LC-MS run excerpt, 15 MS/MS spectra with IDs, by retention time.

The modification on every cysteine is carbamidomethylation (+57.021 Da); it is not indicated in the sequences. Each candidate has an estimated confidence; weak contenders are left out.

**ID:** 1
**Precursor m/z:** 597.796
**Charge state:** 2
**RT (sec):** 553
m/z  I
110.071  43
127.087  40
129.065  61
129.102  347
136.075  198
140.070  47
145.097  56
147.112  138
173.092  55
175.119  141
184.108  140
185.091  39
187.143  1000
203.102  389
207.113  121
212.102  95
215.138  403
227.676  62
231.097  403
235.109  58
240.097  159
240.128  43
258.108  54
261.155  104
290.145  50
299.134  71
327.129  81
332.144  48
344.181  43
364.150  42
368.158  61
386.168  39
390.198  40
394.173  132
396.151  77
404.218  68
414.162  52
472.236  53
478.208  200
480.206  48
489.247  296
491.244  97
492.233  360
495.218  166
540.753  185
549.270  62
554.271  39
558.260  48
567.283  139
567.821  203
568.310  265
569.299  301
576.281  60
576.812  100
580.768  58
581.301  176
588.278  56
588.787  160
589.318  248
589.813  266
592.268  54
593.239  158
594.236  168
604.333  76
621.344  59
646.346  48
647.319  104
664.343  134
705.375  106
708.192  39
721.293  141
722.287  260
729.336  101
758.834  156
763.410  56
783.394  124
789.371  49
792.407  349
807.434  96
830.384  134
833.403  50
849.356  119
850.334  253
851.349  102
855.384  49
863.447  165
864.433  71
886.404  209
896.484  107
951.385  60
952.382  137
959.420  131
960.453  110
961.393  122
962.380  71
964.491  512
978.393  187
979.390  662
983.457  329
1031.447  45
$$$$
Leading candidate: TETASTLTENK
ID confidence: high, 99%
Intensity explained: 21%
Neutral mass: 1193.577 Da
What each peak is:
- y1-H2O, 129.102
- y1, 147.112
- a2, 203.102
- b2, 231.097
- y2, 261.155
- b3, 332.144
- y3, 390.198
- y4, 491.244
- parent-H2O^2+, 588.787
- y5, 604.333
- y6, 705.375
- y7, 792.407
- y8, 863.447
- y9, 964.491
- b10-NH3, 1031.447

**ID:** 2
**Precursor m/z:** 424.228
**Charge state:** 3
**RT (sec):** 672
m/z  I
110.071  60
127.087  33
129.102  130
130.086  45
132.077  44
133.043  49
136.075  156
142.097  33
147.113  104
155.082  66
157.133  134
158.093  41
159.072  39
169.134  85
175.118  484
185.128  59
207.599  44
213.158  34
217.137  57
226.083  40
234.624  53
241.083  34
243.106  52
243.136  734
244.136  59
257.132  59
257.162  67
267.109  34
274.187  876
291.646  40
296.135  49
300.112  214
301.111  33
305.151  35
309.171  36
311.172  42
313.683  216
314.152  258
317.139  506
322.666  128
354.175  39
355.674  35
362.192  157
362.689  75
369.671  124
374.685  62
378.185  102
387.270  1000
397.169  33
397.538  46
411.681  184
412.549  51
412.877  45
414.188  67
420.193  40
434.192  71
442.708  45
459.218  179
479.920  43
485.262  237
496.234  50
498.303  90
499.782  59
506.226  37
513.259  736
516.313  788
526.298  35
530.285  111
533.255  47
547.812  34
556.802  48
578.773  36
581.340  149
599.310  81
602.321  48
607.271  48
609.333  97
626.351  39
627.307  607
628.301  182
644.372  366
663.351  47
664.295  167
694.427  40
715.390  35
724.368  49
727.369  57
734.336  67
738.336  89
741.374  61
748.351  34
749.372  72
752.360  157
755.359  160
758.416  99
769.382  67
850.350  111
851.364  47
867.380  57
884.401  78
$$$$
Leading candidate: CRPVNQEIVR
ID confidence: high, 99%
Intensity explained: 61%
Neutral mass: 1269.662 Da
What each peak is:
- a1, 133.043
- y1-NH3, 158.093
- b2^2+, 159.072
- y1, 175.118
- b3^2+, 207.599
- internal IV, 213.158
- internal NQ, 243.106
- b4^2+, 257.132
- y2-NH3, 257.162
- y2, 274.187
- b2-NH3, 300.112
- b5-H2O^2+, 305.151
- internal PVN, 311.172
- y5-H2O^2+, 313.683
- b5^2+, 314.152
- b2, 317.139
- b6-NH3^2+, 369.671
- b6^2+, 378.185
- y3, 387.270
- b3, 414.188
- b7-NH3^2+, 434.192
- b7^2+, 442.708
- a4, 485.262
- b4-NH3, 496.234
- y4-H2O, 498.303
- b4, 513.259
- y4, 516.313
- a5, 599.310
- b5, 627.307
- y5, 644.372
- a6, 727.369
- b6-NH3, 738.336
- b6, 755.359
- y6, 758.416
- b7-NH3, 867.380
- b7, 884.401

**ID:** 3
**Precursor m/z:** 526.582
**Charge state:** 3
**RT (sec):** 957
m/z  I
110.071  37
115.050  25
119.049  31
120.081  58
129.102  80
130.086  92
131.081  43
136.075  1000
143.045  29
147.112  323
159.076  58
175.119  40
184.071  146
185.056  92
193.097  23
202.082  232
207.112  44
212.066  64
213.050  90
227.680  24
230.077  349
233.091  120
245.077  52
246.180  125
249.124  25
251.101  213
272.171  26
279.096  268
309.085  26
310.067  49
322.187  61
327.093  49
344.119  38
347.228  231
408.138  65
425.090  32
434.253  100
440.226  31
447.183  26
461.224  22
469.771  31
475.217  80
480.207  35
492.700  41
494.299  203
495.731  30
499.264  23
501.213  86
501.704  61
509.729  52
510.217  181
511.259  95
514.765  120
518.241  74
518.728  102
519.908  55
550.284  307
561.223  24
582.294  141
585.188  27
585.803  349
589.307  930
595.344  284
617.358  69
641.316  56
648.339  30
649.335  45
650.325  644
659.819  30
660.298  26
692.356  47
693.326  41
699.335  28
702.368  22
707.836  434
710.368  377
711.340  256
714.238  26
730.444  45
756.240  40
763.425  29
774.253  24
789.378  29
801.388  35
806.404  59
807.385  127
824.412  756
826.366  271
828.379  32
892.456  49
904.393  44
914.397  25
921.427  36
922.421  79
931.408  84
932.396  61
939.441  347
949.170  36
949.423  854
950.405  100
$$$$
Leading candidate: YDEAAARPDPGYPR
ID confidence: high, 99%
Intensity explained: 35%
Neutral mass: 1576.724 Da
What each peak is:
- immonium Y, 136.075
- y1, 175.119
- a2, 251.101
- y2, 272.171
- b2, 279.096
- b3, 408.138
- internal ARPD, 440.226
- y9^2+, 514.765
- y10^2+, 550.284
- y11^2+, 585.803
- y5, 589.307
- y12-H2O^2+, 641.316
- y12^2+, 650.325
- y13^2+, 707.836
- y7, 801.388

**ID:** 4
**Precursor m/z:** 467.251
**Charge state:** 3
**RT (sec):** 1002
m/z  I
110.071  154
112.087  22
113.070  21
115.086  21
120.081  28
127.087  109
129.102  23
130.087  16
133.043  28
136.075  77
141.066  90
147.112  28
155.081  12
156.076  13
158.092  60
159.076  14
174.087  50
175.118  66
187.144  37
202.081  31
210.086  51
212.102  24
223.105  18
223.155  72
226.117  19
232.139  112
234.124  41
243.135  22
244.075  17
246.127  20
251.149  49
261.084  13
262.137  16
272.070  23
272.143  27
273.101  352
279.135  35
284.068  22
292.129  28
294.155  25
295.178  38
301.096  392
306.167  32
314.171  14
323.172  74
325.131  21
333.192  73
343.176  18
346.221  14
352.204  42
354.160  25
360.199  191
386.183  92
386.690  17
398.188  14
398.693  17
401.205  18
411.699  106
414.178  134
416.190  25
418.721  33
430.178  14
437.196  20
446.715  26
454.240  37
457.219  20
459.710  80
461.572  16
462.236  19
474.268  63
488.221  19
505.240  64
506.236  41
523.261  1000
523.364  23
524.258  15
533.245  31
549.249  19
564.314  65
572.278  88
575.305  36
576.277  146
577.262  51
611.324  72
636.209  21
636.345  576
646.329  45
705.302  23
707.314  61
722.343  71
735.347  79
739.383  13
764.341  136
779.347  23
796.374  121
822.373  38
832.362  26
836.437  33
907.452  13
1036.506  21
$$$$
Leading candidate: HILEAPQHGLER
ID confidence: fairly high, 90%
Intensity explained: 13%
Neutral mass: 1398.731 Da
What each peak is:
- immonium H, 110.071
- immonium R-NH3, 112.087
- y1-NH3, 158.092
- y1, 175.118
- a2, 223.155
- b2, 251.149
- y5^2+, 306.167
- b3-H2O, 346.221
- y7^2+, 418.721
- y8^2+, 454.240
- parent-NH3^3+, 461.572
- y4, 474.268
- b5, 564.314
- y10^2+, 575.305
- y5, 611.324
- y6, 739.383
- y7, 836.437
- y9, 1036.506

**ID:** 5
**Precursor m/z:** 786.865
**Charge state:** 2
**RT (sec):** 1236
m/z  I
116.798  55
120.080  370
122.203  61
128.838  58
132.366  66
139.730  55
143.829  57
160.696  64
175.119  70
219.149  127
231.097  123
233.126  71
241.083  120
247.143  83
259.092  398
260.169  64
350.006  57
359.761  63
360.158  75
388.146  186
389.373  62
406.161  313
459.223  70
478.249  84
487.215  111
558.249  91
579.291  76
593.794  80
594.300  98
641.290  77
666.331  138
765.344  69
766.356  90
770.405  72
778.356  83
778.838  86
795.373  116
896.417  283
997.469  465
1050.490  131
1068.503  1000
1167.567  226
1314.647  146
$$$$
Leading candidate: EEFVATTESTTETK
ID confidence: high, 99%
Intensity explained: 75%
Neutral mass: 1571.715 Da
What each peak is:
- immonium F, 120.080
- internal FV-CO, 219.149
- a2, 231.097
- b2-H2O, 241.083
- internal FV, 247.143
- b2, 259.092
- b3-H2O, 388.146
- b3, 406.161
- y4, 478.249
- b4-H2O, 487.215
- b5-H2O, 558.249
- y5, 579.291
- y6, 666.331
- b7, 778.356
- y7, 795.373
- y8, 896.417
- y9, 997.469
- y10-H2O, 1050.490
- y10, 1068.503
- y11, 1167.567
- y12, 1314.647

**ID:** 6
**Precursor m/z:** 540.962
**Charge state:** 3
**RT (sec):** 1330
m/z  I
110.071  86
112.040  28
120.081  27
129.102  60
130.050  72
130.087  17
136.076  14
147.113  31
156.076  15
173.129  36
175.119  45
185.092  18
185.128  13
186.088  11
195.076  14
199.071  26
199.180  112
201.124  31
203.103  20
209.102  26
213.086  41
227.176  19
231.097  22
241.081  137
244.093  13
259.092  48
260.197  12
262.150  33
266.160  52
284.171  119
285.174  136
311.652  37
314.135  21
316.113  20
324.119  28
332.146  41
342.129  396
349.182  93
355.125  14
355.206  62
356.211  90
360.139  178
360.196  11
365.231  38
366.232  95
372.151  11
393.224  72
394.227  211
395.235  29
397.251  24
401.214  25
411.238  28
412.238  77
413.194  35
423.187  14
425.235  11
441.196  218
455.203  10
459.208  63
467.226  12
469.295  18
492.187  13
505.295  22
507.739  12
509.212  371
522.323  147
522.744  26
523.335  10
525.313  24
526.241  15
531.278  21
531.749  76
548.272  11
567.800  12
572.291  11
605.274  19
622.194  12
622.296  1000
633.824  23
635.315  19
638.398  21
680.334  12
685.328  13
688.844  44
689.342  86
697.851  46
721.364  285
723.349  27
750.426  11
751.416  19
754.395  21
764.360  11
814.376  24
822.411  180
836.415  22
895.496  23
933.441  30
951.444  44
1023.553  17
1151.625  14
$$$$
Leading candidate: LIQDQQEQIQHLK
ID confidence: fairly high, 90%
Intensity explained: 11%
Neutral mass: 1619.864 Da
What each peak is:
- immonium H, 110.071
- y1-H2O, 129.102
- y1-NH3, 130.087
- y1, 147.113
- a2, 199.180
- b2, 227.176
- y2, 260.197
- y3, 397.251
- y4, 525.313
- y9-NH3^2+, 567.800
- y10^2+, 633.824
- y5, 638.398
- y11-H2O^2+, 688.844
- y11-NH3^2+, 689.342
- y11^2+, 697.851
- y12^2+, 754.395
- y7, 895.496
- y8, 1023.553
- y9, 1151.625

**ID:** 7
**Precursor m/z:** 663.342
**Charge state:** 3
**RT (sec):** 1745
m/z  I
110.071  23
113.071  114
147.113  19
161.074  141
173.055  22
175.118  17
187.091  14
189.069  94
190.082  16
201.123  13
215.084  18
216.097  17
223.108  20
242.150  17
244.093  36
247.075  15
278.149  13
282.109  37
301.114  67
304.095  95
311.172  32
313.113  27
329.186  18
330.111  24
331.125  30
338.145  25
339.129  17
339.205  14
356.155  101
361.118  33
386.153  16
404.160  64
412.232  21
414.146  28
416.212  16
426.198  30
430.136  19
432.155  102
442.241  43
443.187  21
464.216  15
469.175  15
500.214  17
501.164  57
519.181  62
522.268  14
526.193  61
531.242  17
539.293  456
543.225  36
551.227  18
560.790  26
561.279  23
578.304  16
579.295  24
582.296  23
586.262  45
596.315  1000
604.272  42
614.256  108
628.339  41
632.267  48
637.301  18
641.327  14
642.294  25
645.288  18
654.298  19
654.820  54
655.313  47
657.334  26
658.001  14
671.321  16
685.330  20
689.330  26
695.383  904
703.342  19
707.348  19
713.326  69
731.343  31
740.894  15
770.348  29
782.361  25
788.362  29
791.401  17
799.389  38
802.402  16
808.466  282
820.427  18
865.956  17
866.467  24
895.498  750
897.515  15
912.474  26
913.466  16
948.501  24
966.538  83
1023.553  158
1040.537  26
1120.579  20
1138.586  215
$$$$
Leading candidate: EQHLAQLQQLQQMHQK
ID confidence: fairly high, 90%
Intensity explained: 6%
Neutral mass: 1987.004 Da
What each peak is:
- immonium H, 110.071
- y1, 147.113
- y3, 412.232
- b5-H2O, 561.279
- b5, 579.295
- y5-NH3, 654.298
- parent-H2O^3+, 657.334
- y5, 671.321
- b6-H2O, 689.330
- b6, 707.348
- y12^2+, 740.894
- y6-NH3, 782.361
- y6, 799.389
- b7, 820.427
- y14^2+, 865.956
- y7, 912.474
- b8, 948.501
- y8, 1040.537

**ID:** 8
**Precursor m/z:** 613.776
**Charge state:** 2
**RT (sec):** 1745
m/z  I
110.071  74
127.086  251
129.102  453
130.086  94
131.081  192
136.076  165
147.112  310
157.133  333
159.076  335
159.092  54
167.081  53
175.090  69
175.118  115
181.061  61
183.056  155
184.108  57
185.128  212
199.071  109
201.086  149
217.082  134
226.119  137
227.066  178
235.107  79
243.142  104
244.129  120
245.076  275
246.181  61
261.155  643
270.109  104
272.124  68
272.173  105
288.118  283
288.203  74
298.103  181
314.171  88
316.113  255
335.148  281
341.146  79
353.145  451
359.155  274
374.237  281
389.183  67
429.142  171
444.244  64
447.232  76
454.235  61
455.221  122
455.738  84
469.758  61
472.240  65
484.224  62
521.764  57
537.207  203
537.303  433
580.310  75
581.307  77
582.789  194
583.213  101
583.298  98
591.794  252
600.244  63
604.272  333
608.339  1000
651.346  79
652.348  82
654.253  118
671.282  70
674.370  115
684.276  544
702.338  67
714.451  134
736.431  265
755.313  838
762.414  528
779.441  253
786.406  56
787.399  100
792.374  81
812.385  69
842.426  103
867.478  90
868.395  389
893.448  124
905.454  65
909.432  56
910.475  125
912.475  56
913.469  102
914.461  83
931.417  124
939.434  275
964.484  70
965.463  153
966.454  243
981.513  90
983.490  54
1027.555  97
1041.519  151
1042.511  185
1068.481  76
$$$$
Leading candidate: SAEALAFSDCR
ID confidence: high, 99%
Intensity explained: 25%
Neutral mass: 1225.537 Da
What each peak is:
- a2, 131.081
- b2, 159.076
- y1, 175.118
- b3-H2O, 270.109
- internal AEA, 272.124
- b3, 288.118
- internal EAL, 314.171
- y2, 335.148
- b4-H2O, 341.146
- b4, 359.155
- a5, 444.244
- b5, 472.240
- y4, 537.207
- y5, 684.276
- y6, 755.313
- y7, 868.395
- y8, 939.434
- y9, 1068.481

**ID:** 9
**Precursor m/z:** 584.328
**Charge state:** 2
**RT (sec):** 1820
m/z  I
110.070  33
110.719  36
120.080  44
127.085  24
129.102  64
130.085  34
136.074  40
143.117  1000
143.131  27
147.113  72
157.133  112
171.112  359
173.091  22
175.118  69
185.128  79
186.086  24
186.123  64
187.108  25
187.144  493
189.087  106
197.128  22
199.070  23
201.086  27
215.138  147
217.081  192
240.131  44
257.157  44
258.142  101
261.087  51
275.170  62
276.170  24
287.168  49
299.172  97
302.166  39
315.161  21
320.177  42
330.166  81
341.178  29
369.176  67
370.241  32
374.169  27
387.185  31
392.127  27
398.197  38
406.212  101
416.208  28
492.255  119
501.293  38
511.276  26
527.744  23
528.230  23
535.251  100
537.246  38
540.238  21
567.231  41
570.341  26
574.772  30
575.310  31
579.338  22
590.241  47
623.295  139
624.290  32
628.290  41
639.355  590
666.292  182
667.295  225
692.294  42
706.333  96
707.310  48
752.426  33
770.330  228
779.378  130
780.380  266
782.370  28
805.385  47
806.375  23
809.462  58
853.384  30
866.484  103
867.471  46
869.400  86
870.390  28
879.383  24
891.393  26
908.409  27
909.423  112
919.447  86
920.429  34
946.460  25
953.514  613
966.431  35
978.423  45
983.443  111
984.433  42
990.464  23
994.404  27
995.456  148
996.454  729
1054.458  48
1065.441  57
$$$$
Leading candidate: TLSGGIPVNGPR
ID confidence: high, 99%
Intensity explained: 24%
Neutral mass: 1166.641 Da
What each peak is:
- y1, 175.118
- a2, 187.144
- b2-H2O, 197.128
- b2, 215.138
- b3, 302.166
- y6^2+, 320.177
- b4-H2O, 341.178
- b5-H2O, 398.197
- b5, 416.208
- y6, 639.355
- y8, 809.462
- y9, 866.484
- y10, 953.514
Likely co-fragmented peptide: AVSEIMEMQK (2+, m/z 583.28): y1 147.113, b2 171.112, b3 258.142, y2 275.170, b4 387.185, y3 406.212, y4 535.251, y5 666.292, y6 779.378, b8 891.393, y8 995.456

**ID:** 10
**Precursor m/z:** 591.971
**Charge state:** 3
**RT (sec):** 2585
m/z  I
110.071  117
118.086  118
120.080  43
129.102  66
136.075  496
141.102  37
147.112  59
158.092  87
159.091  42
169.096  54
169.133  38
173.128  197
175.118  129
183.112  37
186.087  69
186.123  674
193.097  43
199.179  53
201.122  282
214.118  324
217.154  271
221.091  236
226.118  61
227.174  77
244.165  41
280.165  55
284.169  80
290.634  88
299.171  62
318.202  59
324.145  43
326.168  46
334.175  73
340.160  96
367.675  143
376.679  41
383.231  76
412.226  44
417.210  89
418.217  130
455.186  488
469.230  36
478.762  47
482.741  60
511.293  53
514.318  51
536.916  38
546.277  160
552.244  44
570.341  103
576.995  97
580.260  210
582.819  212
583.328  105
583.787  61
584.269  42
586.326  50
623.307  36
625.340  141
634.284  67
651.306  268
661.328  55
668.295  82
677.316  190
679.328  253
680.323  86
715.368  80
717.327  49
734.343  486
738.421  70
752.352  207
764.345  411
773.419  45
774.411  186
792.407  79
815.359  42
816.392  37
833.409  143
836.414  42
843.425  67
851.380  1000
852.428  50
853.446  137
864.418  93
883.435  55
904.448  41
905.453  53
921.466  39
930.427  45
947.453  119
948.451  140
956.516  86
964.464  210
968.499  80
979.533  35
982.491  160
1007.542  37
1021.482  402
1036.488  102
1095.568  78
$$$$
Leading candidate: HWQQVLEDINVQHK
ID confidence: high, 99%
Intensity explained: 19%
Neutral mass: 1772.891 Da
What each peak is:
- immonium H, 110.071
- y1-H2O, 129.102
- y1, 147.112
- immonium W, 159.091
- y2, 284.169
- b4^2+, 290.634
- b2, 324.145
- y3, 412.226
- y7-H2O^2+, 418.217
- y8-H2O^2+, 482.741
- y4, 511.293
- b4, 580.260
- b10-H2O^2+, 623.307
- y5, 625.340
- b5-H2O, 661.328
- b5, 679.328
- y6, 738.421
- b6-H2O, 774.411
- b6, 792.407
- y7-NH3, 836.414
- y7, 853.446
- b7, 921.466
- y8, 982.491
- b8, 1036.488
- y9, 1095.568
Likely co-fragmented peptide: YGLSSMQGWR (2+, m/z 592.78): y1 175.118, b2 221.091, b3 334.175, y4 546.277, y5 677.316, y6 764.345, y7 851.380, y8 964.464, y9 1021.482

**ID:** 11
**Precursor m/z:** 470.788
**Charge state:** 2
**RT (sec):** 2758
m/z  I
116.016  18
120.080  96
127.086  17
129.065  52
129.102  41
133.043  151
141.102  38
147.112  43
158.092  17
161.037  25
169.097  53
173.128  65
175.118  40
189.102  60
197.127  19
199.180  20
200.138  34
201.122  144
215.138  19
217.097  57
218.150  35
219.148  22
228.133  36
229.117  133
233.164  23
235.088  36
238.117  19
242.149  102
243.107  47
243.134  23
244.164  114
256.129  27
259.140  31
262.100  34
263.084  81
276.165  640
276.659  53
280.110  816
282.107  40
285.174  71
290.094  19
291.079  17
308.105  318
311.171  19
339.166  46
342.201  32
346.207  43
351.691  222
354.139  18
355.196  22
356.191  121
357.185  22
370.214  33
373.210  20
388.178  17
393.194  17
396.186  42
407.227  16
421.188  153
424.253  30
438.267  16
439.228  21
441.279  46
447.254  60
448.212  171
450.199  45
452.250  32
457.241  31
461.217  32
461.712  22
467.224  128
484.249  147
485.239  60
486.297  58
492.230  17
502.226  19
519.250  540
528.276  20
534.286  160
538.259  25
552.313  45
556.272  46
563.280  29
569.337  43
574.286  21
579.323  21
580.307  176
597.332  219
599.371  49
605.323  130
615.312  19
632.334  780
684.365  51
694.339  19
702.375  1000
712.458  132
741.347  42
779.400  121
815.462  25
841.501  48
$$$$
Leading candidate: VELILEPK
ID confidence: fairly high, 90%
Intensity explained: 8%
Neutral mass: 939.561 Da
What each peak is:
- y1-H2O, 129.102
- y1, 147.112
- a2, 201.122
- b2, 229.117
- y2, 244.164
- b3, 342.201
- y3-H2O, 355.196
- y3, 373.210
- y5, 599.371
- y6, 712.458
- y7, 841.501

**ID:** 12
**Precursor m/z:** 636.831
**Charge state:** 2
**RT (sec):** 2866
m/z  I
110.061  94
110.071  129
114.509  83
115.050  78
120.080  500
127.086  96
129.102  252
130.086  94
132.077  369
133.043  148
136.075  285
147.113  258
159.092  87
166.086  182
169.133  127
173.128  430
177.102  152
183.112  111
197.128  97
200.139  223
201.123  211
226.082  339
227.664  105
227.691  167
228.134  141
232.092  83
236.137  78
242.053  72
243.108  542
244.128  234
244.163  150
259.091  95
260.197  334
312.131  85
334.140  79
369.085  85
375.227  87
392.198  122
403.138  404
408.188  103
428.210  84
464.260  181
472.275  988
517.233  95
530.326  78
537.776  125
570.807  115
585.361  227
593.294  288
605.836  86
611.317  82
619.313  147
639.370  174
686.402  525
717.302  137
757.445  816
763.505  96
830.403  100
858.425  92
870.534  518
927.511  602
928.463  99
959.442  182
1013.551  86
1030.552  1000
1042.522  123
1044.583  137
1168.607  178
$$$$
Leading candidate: NQCLATLPDLK
ID confidence: high, 99%
Intensity explained: 45%
Neutral mass: 1271.647 Da
What each peak is:
- y1-H2O, 129.102
- y1-NH3, 130.086
- immonium C(cam), 133.043
- y1, 147.113
- b2-NH3, 226.082
- b2, 243.108
- y2, 260.197
- y3, 375.227
- b3, 403.138
- y4, 472.275
- y10-H2O^2+, 570.807
- y5, 585.361
- y6, 686.402
- y7, 757.445
- y8, 870.534
- y9, 1030.552

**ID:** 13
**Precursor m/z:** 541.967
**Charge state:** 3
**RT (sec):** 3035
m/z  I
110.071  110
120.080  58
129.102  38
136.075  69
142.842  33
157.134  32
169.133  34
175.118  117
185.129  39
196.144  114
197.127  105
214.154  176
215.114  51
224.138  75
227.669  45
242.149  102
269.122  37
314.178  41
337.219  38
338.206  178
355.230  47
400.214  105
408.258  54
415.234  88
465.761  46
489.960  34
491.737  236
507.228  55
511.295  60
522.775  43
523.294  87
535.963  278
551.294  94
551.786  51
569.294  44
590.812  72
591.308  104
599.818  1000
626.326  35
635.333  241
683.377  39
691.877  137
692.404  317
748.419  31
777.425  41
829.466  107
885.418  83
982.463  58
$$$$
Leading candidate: QLLAPGNTHGSFLIR
ID confidence: high, 99%
Intensity explained: 74%
Neutral mass: 1622.879 Da
What each peak is:
- immonium H, 110.071
- immonium F, 120.080
- internal LA-CO, 157.134
- y1, 175.118
- internal LA, 185.129
- a2, 214.154
- b2-H2O, 224.138
- b2, 242.149
- internal PGN, 269.122
- b3-H2O, 337.219
- b3-NH3, 338.206
- b3, 355.230
- b4-H2O, 408.258
- y7^2+, 415.234
- y8^2+, 465.761
- internal PGNTH, 507.228
- y9^2+, 522.775
- parent-H2O^3+, 535.963
- y10^2+, 551.294
- y11-H2O^2+, 590.812
- y11-NH3^2+, 591.308
- y11^2+, 599.818
- y12-H2O^2+, 626.326
- y12^2+, 635.333
- y13^2+, 691.877
- y6, 692.404
- y14^2+, 748.419
- b8-H2O, 777.425
- y7, 829.466

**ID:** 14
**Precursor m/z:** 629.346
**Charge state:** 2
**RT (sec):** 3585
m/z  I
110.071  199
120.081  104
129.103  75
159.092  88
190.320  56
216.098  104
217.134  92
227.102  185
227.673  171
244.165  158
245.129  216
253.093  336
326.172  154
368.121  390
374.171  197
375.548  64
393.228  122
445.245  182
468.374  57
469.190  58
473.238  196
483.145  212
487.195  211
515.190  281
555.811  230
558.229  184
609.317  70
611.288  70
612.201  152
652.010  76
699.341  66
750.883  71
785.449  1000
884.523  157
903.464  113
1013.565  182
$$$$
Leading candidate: FPEVPEVVVSR
ID confidence: high, 98%
Intensity explained: 49%
Neutral mass: 1256.677 Da
What each peak is:
- immonium F, 120.081
- a2, 217.134
- internal PE, 227.102
- b2, 245.129
- internal PEV, 326.172
- b3, 374.171
- y7^2+, 393.228
- a4, 445.245
- b4, 473.238
- y10^2+, 555.811
- b6, 699.341
- y7, 785.449
- y8, 884.523
- y9, 1013.565

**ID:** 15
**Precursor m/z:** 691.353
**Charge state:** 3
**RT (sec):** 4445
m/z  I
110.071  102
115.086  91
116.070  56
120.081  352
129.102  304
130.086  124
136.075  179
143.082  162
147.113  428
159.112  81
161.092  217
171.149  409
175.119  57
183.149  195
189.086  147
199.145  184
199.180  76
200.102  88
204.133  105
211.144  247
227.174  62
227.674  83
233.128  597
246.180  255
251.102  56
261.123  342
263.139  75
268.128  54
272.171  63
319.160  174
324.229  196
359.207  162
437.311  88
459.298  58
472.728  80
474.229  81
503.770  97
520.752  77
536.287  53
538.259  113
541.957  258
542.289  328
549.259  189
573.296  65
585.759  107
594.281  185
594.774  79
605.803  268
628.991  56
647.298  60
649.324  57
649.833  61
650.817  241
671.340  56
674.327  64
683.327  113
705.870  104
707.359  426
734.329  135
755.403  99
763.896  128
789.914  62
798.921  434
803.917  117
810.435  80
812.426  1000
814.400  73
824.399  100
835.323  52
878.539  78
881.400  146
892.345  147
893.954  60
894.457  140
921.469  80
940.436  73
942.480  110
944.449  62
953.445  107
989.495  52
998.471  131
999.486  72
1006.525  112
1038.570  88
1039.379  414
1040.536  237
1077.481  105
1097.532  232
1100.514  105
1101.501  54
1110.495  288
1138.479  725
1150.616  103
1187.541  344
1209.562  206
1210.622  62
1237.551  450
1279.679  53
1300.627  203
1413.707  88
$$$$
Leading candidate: TSPYPIILSFENHVDSPR
ID confidence: high, 99%
Intensity explained: 31%
Neutral mass: 2071.037 Da
What each peak is:
- immonium H, 110.071
- immonium F, 120.081
- immonium Y, 136.075
- a2, 161.092
- y1, 175.119
- b2, 189.086
- b3-H2O, 268.128
- y2, 272.171
- internal PII, 324.229
- y3, 359.207
- internal PIIL, 437.311
- y4, 474.229
- y5, 573.296
- y10-NH3^2+, 585.759
- y10^2+, 594.281
- y11^2+, 650.817
- y12^2+, 707.359
- y13^2+, 763.896
- y14-NH3^2+, 803.917
- y14^2+, 812.426
- y7, 824.399
- y15^2+, 893.954
- y16^2+, 942.480
- y8, 953.445
- y9, 1100.514
- y10, 1187.541
- y11, 1300.627
- y12, 1413.707

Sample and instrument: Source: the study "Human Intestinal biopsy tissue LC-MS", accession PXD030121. The sample derives from Homo sapiens. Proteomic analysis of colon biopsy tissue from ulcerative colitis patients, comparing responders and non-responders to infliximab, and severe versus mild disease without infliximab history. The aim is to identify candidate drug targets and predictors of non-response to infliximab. Experimental condition: material: colon biopsy tissue; clinical group: severe ulcerative colitis; treatment: none (no infliximab history). Proteins were proteolysed with trypsin. Spectra were recorded on Orbitrap Exploris 480 using HCD fragmentation.